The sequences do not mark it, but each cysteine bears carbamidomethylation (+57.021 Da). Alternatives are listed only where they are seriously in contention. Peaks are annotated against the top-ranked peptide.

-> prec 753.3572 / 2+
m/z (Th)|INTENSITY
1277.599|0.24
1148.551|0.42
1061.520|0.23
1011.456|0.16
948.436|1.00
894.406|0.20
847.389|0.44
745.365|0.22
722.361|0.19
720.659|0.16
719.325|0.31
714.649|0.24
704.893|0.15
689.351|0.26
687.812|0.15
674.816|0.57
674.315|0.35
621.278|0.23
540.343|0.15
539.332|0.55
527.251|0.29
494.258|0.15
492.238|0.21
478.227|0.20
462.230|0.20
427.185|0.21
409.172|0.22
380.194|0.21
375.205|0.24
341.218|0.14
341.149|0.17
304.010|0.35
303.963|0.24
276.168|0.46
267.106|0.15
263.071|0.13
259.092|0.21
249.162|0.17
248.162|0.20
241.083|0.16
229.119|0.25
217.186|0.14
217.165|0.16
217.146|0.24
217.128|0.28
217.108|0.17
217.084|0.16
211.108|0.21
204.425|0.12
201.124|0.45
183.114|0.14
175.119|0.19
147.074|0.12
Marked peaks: 175.119 is y1, 201.124 is a2, 211.108 is b2-H2O, 229.119 is b2, 427.185 is b4-H2O, 462.230 is y4, 719.325 is y6, 847.389 is y7, 948.436 is y8, 1061.520 is y9, 1148.551 is y10, 1277.599 is y11
Peptide call: EVESLTQEQSEAR
Assignment confidence: near certain, 99%
Not ruled out: n/a
Formula: C60H100N18O27; Precursor error: -0.5 ppm; Matched intensity: 32%; From protein: Pericentrin (PCNT, E1BKZ0); Protein's organism: Bos taurus; Residues whose order the peaks leave open: E1-V2, E8-Q9, S10-A12

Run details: In terms of species, the sample is from Bos taurus. Conditions of this sample: material: testes parenchyma. Digestion enzyme: trypsin. The peptide ions were fragmented by HCD; the mass spectrometer was Q Exactive.